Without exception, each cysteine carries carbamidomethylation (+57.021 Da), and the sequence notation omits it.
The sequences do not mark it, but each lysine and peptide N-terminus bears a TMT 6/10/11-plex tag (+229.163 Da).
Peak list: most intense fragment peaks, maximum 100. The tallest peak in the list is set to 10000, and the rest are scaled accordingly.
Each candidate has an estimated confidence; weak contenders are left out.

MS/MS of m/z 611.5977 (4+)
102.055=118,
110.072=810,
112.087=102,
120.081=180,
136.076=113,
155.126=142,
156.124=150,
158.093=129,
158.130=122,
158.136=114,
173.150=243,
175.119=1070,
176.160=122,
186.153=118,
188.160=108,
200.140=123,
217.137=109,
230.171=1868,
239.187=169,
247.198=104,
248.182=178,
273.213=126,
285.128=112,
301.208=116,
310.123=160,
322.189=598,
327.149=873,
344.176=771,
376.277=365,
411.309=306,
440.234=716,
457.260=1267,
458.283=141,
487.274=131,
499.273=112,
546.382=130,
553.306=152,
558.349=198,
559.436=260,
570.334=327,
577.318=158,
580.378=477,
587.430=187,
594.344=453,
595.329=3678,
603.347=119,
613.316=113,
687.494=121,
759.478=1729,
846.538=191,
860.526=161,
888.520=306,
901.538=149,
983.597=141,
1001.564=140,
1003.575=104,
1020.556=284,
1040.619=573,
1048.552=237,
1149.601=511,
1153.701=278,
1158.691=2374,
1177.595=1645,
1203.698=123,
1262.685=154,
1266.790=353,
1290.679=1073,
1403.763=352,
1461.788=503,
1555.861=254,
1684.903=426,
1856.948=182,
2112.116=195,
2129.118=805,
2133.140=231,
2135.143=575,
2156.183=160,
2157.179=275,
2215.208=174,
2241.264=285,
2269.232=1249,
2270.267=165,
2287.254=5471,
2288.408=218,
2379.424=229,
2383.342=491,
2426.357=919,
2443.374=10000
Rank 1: KGDECELLGHSKNIR
Probability: 99%
Mods: only the fixed ones
Monoisotopic mass: 2442.3622 Da
Bonds covered: 11 of 14
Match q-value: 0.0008
From protein: Elongation factor Tu, mitochondrial (TUFM, P49411)
Residues: 289-303
Observed mass: 2442.362 Da
Annotated peaks: 102.06: imm(E), 110.07: imm(H), 112.09: imm(R-NH3), 158.09: y1-NH3+, 175.12: y1+, 230.17: whole tag, 559.44: a1+, 587.43: b1+, 759.48: b3+, 846.54: y5+, 860.53: a4+, 888.52: b4+, 983.60: y6+, 1020.56: a5+, 1040.62: y7+, 1048.55: b5+, 1149.60: a6+, 1153.70: y8+, 1177.60: b6+, 1262.69: a7+, 1266.79: y9+, 1290.68: b7+, 1403.76: b8+, 1555.86: y11+, 1856.95: y14+, 2156.18: b13+, 2157.18: b13+ isotope, 2443.37: p+

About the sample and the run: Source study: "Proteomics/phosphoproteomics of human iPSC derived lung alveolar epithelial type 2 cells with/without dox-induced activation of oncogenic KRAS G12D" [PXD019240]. Sample organism: Homo sapiens. Conditions of this sample: strain: iPSC line with NKX2-1 GFP and SFTPC tdTomato reporters; material: iPSC-derived alveolar epithelial type 2 cells; genotype: doxycycline-inducible KRAS G12D in AAVS1; extract: whole proteome; tmt mix: doxycycline vs vehicle. Protease: trypsin. Acquisition was done on Q Exactive HF-X. The software merged each recognised isotope cluster into one peak at charge 1.